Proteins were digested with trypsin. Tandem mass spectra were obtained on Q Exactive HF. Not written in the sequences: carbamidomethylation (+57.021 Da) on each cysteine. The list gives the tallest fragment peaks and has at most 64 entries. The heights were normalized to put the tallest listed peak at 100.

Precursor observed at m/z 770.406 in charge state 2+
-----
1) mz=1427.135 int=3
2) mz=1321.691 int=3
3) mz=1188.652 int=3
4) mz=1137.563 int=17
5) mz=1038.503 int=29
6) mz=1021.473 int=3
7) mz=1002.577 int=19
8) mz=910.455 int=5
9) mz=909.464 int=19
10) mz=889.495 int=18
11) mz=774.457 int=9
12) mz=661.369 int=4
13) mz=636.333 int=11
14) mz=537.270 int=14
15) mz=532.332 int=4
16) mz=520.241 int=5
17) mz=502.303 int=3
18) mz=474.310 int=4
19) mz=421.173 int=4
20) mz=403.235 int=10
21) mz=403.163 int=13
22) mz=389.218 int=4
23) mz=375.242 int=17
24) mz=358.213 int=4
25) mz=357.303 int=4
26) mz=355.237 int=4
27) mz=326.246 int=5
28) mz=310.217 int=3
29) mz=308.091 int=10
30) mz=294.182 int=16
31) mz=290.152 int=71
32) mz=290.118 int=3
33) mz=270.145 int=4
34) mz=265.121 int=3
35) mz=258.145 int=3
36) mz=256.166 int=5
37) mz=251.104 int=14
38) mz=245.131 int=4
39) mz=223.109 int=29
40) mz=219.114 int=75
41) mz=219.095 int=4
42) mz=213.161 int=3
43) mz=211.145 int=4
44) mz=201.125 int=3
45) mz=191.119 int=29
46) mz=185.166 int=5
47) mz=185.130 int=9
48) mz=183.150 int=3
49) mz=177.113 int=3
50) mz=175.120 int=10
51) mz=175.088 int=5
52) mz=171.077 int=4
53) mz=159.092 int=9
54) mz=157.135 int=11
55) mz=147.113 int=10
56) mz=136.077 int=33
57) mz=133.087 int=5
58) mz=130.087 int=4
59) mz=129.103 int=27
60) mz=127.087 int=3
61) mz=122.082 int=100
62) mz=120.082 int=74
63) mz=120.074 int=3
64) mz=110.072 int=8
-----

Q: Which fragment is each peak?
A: 147.113 -> y(1)+ +K; 294.182 -> y(2)+ +F; 537.270 -> y(4)+ +NE; 636.333 -> y(5)+ +V; 909.464 -> y(7)+ +CI; 1038.503 -> y(8)+ +E; 1137.563 -> y(9)+ +V; 1321.691 -> y(11)+ +AL; 219.114 -> b(2)+ +FA; 290.152 -> b(3)+ +A; 403.235 -> b(4)+ +L; 502.303 -> b(5)+ +V; 129.103 -> y(1)-H2O+; 130.087 -> y(1)-NH3+; 520.241 -> y(4)-NH3+; 1021.473 -> y(8)-NH3+; 191.119 -> a(2)+; 375.242 -> a(4)+; 474.310 -> a(5)+; 157.135 -> internal AL-CO; 185.130 -> internal AL; 185.166 -> internal LV-CO; 213.161 -> internal LV; 256.166 -> internal AAL; 355.237 -> internal AALV; 120.082 -> immonium F

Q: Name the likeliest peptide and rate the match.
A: FAALVECIVNEFK
Posterior probability: 99%
Runners-up: none

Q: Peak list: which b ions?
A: b2, b3, b4 and b5.

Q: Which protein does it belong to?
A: Putative conserved secreted protein (A0A4D5RMX9, Ixodes scapularis), residues 96 to 108.

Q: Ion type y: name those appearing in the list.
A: y1, y2, y4, y5, y7, y8, y9 and y11.

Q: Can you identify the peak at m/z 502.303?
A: It is b(5)+ at m/z 502.303: the first 5 residues (FAALV), charge 1+.